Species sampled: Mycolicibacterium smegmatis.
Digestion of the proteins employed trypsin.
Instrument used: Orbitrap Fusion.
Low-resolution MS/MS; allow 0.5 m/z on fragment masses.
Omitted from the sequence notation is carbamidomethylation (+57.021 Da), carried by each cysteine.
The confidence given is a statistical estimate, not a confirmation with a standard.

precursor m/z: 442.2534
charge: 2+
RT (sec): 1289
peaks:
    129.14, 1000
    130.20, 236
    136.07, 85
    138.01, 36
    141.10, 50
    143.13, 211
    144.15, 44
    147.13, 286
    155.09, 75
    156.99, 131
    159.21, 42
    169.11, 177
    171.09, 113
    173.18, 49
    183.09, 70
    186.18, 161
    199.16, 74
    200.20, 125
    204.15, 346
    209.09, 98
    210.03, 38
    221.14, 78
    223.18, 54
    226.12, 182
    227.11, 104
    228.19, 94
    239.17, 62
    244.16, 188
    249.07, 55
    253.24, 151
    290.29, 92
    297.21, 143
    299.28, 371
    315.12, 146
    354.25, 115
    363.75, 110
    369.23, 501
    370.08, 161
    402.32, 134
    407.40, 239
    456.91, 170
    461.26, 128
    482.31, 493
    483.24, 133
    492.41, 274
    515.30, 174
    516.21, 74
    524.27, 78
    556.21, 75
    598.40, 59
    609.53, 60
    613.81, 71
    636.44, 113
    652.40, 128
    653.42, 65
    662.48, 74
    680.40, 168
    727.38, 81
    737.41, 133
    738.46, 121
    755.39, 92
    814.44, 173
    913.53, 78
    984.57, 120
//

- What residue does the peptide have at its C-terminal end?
  Residue: lysine (K).

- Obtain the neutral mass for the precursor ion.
  882.492 Da, calculated as (m/z − 1.00728) × 2.

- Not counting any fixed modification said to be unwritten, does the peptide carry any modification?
  No modification to report.

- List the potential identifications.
  RPDLPTGK
P(correct): 99%
Other possibilities: n/a

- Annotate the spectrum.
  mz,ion
129.14,a(1)
147.13,y(1)
186.18,y(2)-H2O
204.15,y(2)
226.12,a(2)
290.29,b(5)(2+)
369.23,b(3)
370.08,b(3) 13C
402.32,y(4)
482.31,b(4)
483.24,b(4) 13C
515.30,y(5)
516.21,y(5) 13C
652.40,a(6)
662.48,b(6)-H2O
680.40,b(6)
727.38,y(7)
737.41,b(7)